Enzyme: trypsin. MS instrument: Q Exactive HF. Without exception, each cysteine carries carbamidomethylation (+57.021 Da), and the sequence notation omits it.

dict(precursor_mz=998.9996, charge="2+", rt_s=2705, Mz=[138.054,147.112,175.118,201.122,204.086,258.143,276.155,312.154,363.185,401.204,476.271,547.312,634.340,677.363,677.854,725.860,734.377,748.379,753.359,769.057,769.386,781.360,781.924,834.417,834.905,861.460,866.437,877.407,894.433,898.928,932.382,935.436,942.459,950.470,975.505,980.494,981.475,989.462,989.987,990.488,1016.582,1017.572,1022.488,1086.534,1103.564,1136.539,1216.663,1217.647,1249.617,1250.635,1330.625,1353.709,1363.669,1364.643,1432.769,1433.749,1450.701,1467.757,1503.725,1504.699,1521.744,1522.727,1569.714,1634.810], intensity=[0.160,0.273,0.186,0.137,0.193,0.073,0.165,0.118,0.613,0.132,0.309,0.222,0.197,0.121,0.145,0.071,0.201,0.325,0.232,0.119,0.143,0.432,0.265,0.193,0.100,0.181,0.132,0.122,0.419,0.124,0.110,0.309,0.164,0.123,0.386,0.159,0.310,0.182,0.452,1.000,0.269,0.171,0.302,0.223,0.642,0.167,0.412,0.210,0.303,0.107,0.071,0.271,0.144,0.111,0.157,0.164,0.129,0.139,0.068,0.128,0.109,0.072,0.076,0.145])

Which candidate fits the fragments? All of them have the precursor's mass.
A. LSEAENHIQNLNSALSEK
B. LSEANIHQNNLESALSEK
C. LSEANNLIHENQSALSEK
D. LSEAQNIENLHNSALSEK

A: LSEAENHIQNLNSALSEK. Looking at matched b and y ions, we get 30 for A, 16 for B, 16 for C and 19 for D.

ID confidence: 0.99
What each peak is:
990.49 → precursor-NH3^2+
1103.56 → y10
363.19 → y3
989.99 → precursor-H2O^2+
781.36 → b7
894.43 → b8
1216.66 → y11
975.51 → y9
748.38 → y7
476.27 → y4
1249.62 → b11
1022.49 → b9
147.11 → y1
1353.71 → y12
1086.53 → y10-NH3
547.31 → y5
734.38 → y13^2+
634.34 → y6
834.42 → y15^2+
861.46 → y8
1136.54 → b10
276.16 → y2
942.46 → y17^2+
1634.81 → b15
1363.67 → b12
1467.76 → y13
201.12 → b2
401.20 → b4
866.44 → a8
1450.70 → b13
1504.70 → b14-NH3
898.93 → y16^2+
877.41 → b8-NH3
677.36 → y12^2+
312.15 → b3-H2O
1521.74 → b14
258.14 → y2-H2O
725.86 → b13^2+
1503.73 → b14-H2O